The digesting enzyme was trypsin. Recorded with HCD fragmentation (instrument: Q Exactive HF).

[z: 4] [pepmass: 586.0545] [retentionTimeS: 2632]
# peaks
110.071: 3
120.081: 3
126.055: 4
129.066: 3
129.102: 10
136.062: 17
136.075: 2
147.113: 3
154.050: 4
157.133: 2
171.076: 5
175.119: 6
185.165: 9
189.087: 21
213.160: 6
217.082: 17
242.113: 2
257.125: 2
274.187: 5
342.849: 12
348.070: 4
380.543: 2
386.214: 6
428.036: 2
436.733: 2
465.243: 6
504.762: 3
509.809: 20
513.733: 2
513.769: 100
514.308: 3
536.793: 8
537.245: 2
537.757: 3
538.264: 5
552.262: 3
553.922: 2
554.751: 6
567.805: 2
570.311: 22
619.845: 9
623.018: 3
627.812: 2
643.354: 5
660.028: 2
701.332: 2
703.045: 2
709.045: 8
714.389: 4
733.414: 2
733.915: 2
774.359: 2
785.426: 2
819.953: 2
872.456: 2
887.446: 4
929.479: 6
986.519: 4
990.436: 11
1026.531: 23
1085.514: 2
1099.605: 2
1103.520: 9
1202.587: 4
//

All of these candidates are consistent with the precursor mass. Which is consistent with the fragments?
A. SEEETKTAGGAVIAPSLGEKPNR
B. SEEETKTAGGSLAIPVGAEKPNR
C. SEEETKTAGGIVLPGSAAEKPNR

Option C, SEEETKTAGGIVLPGSAAEKPNR. The b and y ion matches total 9 for A, 10 for B and 24 for C.

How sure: near certain
Ions assigned: 175.119 [y(1)]; 386.214 [y(3)]; 514.308 [y(4)]; 643.354 [y(5)]; 714.389 [y(6)]; 785.426 [y(7)]; 872.456 [y(8)]; 436.733 [y(8)++]; 929.479 [y(9)]; 465.243 [y(9)++]; 1026.531 [y(10)]; 513.769 [y(10)++]; 342.849 [y(10)+++]; 570.311 [y(11)++]; 380.543 [y(11)+++]; 619.845 [y(12)++]; 733.414 [y(15)++]; 623.018 [y(19)+++]; 709.045 [y(21)+++]; 217.082 [b(2)]; 990.436 [b(10)]; 1103.520 [b(11)]; 552.262 [b(11)++]; 1202.587 [b(12)]; 504.762 [y(10)-H2O++]; 1085.514 [b(11)-H2O]; 189.087 [a(2)]; 129.066 [internal-AG]; 185.165 [internal-IV-CO]; 213.160 [internal-IV]; 242.113 [internal-PGS]; 733.915 [y(15)++ isotope]